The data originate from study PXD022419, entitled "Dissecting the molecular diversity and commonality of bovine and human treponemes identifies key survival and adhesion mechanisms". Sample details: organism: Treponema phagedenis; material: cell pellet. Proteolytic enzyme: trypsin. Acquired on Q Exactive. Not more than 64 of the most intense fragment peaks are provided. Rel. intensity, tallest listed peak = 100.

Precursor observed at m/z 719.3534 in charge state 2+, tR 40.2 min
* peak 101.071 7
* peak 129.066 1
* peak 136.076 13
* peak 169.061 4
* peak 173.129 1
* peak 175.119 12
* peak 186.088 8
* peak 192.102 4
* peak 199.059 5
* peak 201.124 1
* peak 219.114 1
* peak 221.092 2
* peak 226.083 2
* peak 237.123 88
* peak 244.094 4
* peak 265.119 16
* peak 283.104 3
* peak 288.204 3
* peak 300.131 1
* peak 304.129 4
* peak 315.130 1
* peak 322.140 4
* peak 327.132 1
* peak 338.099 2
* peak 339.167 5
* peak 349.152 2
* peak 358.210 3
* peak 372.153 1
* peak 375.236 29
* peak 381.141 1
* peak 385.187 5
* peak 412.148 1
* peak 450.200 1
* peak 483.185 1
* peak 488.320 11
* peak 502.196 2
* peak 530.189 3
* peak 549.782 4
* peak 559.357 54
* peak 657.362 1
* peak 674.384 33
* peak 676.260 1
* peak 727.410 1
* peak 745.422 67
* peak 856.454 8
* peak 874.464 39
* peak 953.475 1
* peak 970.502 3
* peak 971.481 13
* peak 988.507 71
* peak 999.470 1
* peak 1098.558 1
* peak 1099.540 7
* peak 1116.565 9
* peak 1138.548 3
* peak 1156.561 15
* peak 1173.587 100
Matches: {"TYGQNEADAISIR": 0.99}
Calculated monoisotopic mass: 1436.6896 Da | Cleavages seen: 11 of 12 | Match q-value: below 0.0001 | Source protein: Alanine--tRNA ligase (alaS, A0A0B7GYM9) | Order not fixed by the main ion series: T1-Y2
Explained peaks: 175.119 = y1 | 288.204 = y2 | 375.236 = y3 | 488.320 = y4 | 559.357 = y5 | 674.384 = y6 | 745.422 = y7 | 874.464 = y8 | 988.507 = y9 | 1116.565 = y10 | 1173.587 = y11 | 265.119 = b2 | 322.140 = b3 | 450.200 = b4 | 358.210 = y3-NH3 | 657.362 = y6-NH3 | 727.410 = y7-H2O | 856.454 = y8-H2O | 970.502 = y9-H2O | 971.481 = y9-NH3 | 1098.558 = y10-H2O | 1099.540 = y10-NH3 | 549.782 = y10-H2O²⁺ | 1156.561 = y11-NH3 | 304.129 = b3-H2O | 676.260 = b6-NH3 | 237.123 = a2 | 173.129 = int(IS-CO) | 186.088 = int(GQ) | 201.124 = int(IS) | 221.092 = int(YG) | 226.083 = int(NE-H2O) | 244.094 = int(NE) | 300.131 = int(GQN) | 315.130 = int(NEA) | 349.152 = int(YGQ) | 372.153 = int(QNE) | 101.071 = imm. Q | 136.076 = imm. Y